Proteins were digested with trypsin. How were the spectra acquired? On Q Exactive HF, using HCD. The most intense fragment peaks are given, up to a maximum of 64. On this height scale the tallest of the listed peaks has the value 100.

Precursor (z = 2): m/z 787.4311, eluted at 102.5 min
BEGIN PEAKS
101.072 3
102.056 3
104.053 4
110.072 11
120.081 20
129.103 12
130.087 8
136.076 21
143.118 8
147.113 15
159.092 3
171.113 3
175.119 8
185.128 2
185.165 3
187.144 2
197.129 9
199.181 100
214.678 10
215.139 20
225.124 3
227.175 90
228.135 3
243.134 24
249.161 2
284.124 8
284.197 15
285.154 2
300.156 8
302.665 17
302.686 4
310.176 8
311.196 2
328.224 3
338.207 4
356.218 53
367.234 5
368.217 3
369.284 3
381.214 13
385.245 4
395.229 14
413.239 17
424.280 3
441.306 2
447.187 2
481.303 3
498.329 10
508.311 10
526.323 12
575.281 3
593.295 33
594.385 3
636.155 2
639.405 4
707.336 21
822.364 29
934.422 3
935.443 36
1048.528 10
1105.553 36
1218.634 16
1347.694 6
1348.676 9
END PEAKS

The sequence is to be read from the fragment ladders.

The neutral mass of the precursor (m/z 787.4311, 2+) is 1572.848 Da.

y series, read from the C-terminus, beginning at water plus a proton (19.018):
y1 147.113: +128.095 = K
y2 310.176: +163.063 = Y
y3 381.214: +71.038 = A
y5 593.295: +212.081 = a gap consistent with D + P
y6 707.336: +114.041 = N
y7 822.364: +115.028 = D
y8 935.443: +113.079 = L/I
y9 1048.528: +113.085 = L/I
y10 1105.553: +57.025 = G
y11 1218.634: +113.081 = L/I
Step from the final y ion to the whole peptide (MH+): 355.22 = an unread stretch

b-ion series, N-terminus onward, starting at 1.007 (a proton):
b2 227.175: +226.168 = a gap consistent with L/I + L/I
b3 356.218: +129.043 = E
b5 526.323: +170.105 = a gap consistent with A + V, or G + L/I
b6 639.405: +113.082 = L/I

Reading, N- to C-terminus: [226.168]ELGLLDN[212.081]AYK (unresolved stretches are given as masses). Read L as L or I.

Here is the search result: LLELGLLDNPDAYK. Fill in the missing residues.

226.168: LL, 226.168 by calculation
212.081: PD, 212.080 by calculation
Calculated mass 1572.840 Da; observed 1572.848 Da.

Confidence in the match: 0.99
Fragment ions: {"imm(E)": 102.056, "y1-H2O": 129.103, "y1-NH3": 130.087, "imm(Y)": 136.076, "LG-CO internal": 143.118, "y1": 147.113, "LG internal": 171.113, "a2": 199.181, "LE-CO internal": 215.139, "LE-H2O internal": 225.124, "b2": 227.175, "LE internal": 243.134, "PDA internal": 284.124, "LGL internal": 284.197, "ELG internal": 300.156, "y2": 310.176, "a3": 328.224, "b3-H2O": 338.207, "b3": 356.218, "y3": 381.214, "LELG internal": 413.239, "PDAY internal": 447.187, "a5": 498.329, "b5-H2O": 508.311, "b5": 526.323, "y5-H2O": 575.281, "y5": 593.295, "b6": 639.405, "y6": 707.336, "y7": 822.364, "y8": 935.443, "y9": 1048.528, "y10": 1105.553, "y11": 1218.634}